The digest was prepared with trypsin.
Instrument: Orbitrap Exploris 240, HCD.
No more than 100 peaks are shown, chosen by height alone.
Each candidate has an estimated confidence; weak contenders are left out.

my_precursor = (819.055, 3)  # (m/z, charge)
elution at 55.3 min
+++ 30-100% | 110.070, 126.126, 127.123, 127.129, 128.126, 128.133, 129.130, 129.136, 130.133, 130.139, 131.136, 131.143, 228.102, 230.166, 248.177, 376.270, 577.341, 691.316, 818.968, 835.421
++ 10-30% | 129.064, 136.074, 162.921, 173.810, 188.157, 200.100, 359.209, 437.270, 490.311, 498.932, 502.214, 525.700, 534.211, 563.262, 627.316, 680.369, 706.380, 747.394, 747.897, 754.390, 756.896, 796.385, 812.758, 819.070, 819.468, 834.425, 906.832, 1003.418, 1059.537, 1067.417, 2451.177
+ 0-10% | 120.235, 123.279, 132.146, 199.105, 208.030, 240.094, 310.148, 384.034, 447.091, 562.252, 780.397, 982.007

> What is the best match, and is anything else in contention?
(tmt)-DM(ox)AQM(ox)NDLQAQIEESNK(tmt) (99%)

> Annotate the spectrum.
y1 376.270
y2 490.311
y3 577.341
y4 706.380
y5 835.421
b3 563.262
b4 691.316
b7 1067.417
y7-NH3 1059.537
b4-CH4SO 627.316
b7-CH4SO 1003.418
cleaved tag 230.166
tag reporter 126.126
tag reporter 127.123
tag reporter 127.129
tag reporter 128.126
tag reporter 128.133
tag reporter 129.130
tag reporter 129.136
tag reporter 130.133
tag reporter 130.139
tag reporter 131.136
tag reporter 131.143
tag reporter iso1 132.146

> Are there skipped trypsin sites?
No site was missed.

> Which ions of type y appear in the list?
y1, y2, y3, y4 and y5.

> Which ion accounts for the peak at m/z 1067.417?
m/z 1067.417: b7, the first 7 residues (DMAQMND), charge 1+.